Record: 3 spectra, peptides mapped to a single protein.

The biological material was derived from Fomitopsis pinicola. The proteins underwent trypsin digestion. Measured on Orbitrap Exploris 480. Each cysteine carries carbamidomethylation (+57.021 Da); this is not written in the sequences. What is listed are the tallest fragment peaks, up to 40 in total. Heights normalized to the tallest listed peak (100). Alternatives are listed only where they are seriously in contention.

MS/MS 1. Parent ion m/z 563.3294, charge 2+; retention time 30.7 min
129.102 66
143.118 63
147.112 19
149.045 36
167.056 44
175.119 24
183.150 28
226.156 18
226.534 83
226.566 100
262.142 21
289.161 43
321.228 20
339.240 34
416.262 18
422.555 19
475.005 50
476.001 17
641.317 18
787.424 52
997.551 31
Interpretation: KPLPSDLIDK
Assignment confidence: 99%
Alternatives: none close
Labelled peaks:
129.102: y1-H2O
787.424: y7
339.240: b3
997.551: y9
262.142: y2
321.228: b3-H2O
147.112: y1
641.317: int. PSDLID
226.156: b2

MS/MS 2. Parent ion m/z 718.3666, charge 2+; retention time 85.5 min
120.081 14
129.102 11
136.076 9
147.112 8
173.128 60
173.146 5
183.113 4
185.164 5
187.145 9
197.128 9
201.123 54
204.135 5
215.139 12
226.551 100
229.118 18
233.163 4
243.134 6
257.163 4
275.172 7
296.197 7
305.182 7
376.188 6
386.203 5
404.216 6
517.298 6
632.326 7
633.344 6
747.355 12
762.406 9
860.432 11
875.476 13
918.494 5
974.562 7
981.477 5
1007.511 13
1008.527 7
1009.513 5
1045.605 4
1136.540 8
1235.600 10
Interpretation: TVVEFLDDLEQK
Assignment confidence: 99%
Alternatives: none close
Labelled peaks:
173.128: a2
201.123: b2
229.118: int. VE
120.081: Imm-F
1007.511: y8
747.355: y6
215.139: int. LE-CO
129.102: y1-H2O
860.432: y7
1235.600: y10
1136.540: y9
147.112: y1
275.172: y2
632.326: y5
243.134: int. LE
517.298: y4
404.216: y3
376.188: int. VEF
386.203: y3-H2O
257.163: y2-H2O
183.113: b2-H2O

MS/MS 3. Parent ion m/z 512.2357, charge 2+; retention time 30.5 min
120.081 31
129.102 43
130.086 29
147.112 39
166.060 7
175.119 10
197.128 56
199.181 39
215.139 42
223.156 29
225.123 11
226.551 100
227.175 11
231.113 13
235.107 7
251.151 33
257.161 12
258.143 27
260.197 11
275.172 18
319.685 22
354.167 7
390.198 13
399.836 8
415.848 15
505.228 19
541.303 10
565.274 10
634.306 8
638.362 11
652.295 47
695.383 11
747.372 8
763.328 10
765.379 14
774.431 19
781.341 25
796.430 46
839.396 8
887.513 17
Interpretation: ELEFDDQK
Assignment confidence: 99%
Alternatives: none close
Labelled peaks:
652.295: y5
129.102: y1-H2O
215.139: a2
147.112: y1
120.081: Imm-F
130.086: y1-NH3
258.143: y2-NH3
781.341: y6
505.228: y4
275.172: y2
390.198: y3
257.161: y2-H2O
225.123: b2-H2O
763.328: y6-H2O
354.167: b3-H2O

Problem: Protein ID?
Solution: Metalloprotease (FOMPIDRAFT_159018, S8FVW8, Fomitopsis schrenkii).

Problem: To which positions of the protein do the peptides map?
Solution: TVVEFLDDLEQK (371-382), ELEFDDQK (429-436), KPLPSDLIDK (613-622).

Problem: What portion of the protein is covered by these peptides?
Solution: 30 of 767 residues covered (4%).